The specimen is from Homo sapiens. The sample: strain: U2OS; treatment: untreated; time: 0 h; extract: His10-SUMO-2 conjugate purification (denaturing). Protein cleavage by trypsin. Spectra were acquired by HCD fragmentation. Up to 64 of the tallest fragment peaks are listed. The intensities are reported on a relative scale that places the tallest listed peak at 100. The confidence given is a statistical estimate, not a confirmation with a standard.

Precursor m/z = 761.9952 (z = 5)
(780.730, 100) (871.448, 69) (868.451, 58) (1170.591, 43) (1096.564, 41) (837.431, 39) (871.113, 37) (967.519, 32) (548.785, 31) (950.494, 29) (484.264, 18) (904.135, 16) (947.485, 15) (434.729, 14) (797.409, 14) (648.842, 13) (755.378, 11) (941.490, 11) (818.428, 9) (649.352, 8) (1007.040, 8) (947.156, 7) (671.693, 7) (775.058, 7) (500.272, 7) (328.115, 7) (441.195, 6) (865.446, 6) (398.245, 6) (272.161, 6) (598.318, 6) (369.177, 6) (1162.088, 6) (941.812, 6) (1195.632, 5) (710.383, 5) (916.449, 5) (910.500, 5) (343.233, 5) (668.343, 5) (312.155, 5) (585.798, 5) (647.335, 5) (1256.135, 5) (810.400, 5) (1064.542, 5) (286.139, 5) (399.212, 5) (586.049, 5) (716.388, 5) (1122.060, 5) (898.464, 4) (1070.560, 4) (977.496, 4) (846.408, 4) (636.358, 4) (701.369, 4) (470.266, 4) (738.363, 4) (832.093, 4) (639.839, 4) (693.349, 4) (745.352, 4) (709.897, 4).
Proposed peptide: LIRDSPDAVEVTGLPDDIPFRNPNTYDIHRLEK (confidence 0.90)
Modifications: none | Theoretical neutral mass: 3804.9435 Da | Mass error: -1.0 ppm | Matched intensity: 82% | Backbone bonds with an ion: 14 of 32 | Organism: Homo sapiens | Observed mass: 3804.940 Da | Stretches of unproven order: L1-D7, P19-Y26, I28-K33
Labelled peaks:
272.161,int. TGL
286.139,int. DAV
328.115,int. PDD
398.245,y6²⁺
399.212,b7²⁺
434.729,b8²⁺
441.195,int. LPDD
484.264,b9²⁺
548.785,b10²⁺
598.318,b11²⁺
639.839,b12-H2O²⁺
648.842,b12²⁺
668.343,b13-H2O²⁺
671.693,y16³⁺
780.730,y19³⁺
797.409,b7
818.428,y20³⁺
837.431,y21³⁺
868.451,b8
871.113,y22³⁺
871.448,y22³⁺ isotope
904.135,y23³⁺
910.500,y7
941.490,y15-H2O²⁺
947.156,y24³⁺
947.485,y24³⁺ isotope
950.494,y15²⁺
967.519,b9
1007.040,y16²⁺
1064.542,y17²⁺
1096.564,b10
1122.060,y18²⁺
1162.088,y19-NH3²⁺
1170.591,y19²⁺
1195.632,b11